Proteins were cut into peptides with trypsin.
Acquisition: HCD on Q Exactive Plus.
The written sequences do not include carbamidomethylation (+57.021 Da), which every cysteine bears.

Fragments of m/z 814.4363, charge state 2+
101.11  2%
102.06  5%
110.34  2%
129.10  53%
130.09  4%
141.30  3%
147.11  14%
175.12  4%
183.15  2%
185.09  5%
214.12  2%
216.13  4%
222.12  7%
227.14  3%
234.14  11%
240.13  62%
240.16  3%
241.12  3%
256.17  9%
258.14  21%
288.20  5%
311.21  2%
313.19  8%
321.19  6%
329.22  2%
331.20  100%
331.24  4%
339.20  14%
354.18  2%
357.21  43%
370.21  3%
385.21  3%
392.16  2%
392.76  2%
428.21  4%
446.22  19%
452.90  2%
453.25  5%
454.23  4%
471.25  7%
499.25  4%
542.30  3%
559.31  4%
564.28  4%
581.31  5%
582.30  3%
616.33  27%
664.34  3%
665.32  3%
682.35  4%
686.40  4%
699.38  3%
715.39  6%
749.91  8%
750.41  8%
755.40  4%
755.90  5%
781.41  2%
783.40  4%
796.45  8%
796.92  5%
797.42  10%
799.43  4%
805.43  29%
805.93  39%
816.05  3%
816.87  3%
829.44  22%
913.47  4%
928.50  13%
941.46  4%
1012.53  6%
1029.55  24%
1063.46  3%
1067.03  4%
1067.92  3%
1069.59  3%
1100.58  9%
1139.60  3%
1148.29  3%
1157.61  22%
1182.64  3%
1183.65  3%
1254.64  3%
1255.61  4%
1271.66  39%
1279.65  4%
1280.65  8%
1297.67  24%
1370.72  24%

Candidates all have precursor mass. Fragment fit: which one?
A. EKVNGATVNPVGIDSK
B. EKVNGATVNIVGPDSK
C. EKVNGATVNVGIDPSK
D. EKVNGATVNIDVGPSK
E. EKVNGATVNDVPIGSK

Best fit: C

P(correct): 0.99
Labelled peaks:
m/z 101.11: immonium K
m/z 102.06: a1
m/z 129.10: y1-H2O
m/z 130.09: y1-NH3
m/z 147.11: y1
m/z 185.09: int(PS)
m/z 214.12: int(VN)
m/z 216.13: y2-H2O
m/z 234.14: y2
m/z 240.13: b2-H2O
m/z 241.12: b2-NH3
m/z 258.14: b2
m/z 313.19: y3-H2O
m/z 329.22: a3
m/z 331.20: y3
m/z 339.20: b3-H2O
m/z 357.21: b3
m/z 370.21: int(VNVG)
m/z 385.21: int(VGID)
m/z 428.21: y4-H2O
m/z 446.22: y4
m/z 453.25: b4-H2O
m/z 454.23: b4-NH3
m/z 471.25: b4
m/z 559.31: y5
m/z 581.31: b6-H2O
m/z 616.33: y6
m/z 682.35: b7-H2O
m/z 715.39: y7
m/z 749.91: y15++
m/z 750.41: y15++ 13C
m/z 781.41: b8-H2O
m/z 799.43: b8
m/z 805.43: p-H2O++
m/z 805.93: p-NH3++
m/z 829.44: y8
m/z 913.47: b9
m/z 928.50: y9
m/z 1012.53: b10
m/z 1029.55: y10
m/z 1100.58: y11
m/z 1139.60: y12-H2O
m/z 1157.61: y12
m/z 1182.64: b12
m/z 1183.65: b12 13C
m/z 1254.64: y13-NH3
m/z 1271.66: y13
m/z 1279.65: b13-H2O
m/z 1280.65: b13-NH3
m/z 1297.67: b13
m/z 1370.72: y14